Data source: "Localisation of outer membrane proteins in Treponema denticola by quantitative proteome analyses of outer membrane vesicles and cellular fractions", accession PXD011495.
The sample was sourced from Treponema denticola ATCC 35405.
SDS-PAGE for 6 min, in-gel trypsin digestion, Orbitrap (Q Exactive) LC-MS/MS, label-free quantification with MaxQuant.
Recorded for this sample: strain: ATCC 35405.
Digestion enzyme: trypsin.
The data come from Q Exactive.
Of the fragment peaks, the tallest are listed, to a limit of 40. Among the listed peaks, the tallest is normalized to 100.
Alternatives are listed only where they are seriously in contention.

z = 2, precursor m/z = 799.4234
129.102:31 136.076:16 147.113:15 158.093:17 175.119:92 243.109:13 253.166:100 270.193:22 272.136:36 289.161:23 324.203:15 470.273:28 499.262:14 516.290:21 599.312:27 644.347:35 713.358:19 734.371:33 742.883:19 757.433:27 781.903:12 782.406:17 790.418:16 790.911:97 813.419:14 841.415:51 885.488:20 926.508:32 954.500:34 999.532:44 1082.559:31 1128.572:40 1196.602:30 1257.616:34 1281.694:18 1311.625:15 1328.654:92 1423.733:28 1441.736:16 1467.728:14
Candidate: IRAEENQIQNLNR
Match confidence: confident, 99%
Modified residues: none
Chemical formula: C65H112N24O23
Calculated mass: 1596.8332 Da
Precursor mass error: -0.6 ppm
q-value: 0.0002
Protein's organism: Treponema denticola
Order taken from the database: none
What each peak is: {"y(1)-NH3": 158.093, "y(1)": 175.119, "internal NQ": 243.109, "b(2)-NH3": 253.166, "b(2)": 270.193, "y(2)-NH3": 272.136, "y(2)": 289.161, "b(3)-NH3": 324.203, "b(4)": 470.273, "y(4)-NH3": 499.262, "y(4)": 516.290, "b(5)": 599.312, "y(5)": 644.347, "b(6)": 713.358, "y(12)-NH3++": 734.371, "y(12)++": 742.883, "y(6)": 757.433, "precursor-H2O++": 790.418, "precursor-NH3++": 790.911, "a(7)": 813.419, "b(7)": 841.415, "y(7)": 885.488, "a(8)": 926.508, "b(8)": 954.500, "y(8)": 999.532, "b(9)": 1082.559, "y(9)": 1128.572, "b(10)": 1196.602, "y(10)": 1257.616, "y(11)-NH3": 1311.625, "y(11)": 1328.654, "b(12)": 1423.733, "y(12)-NH3": 1467.728}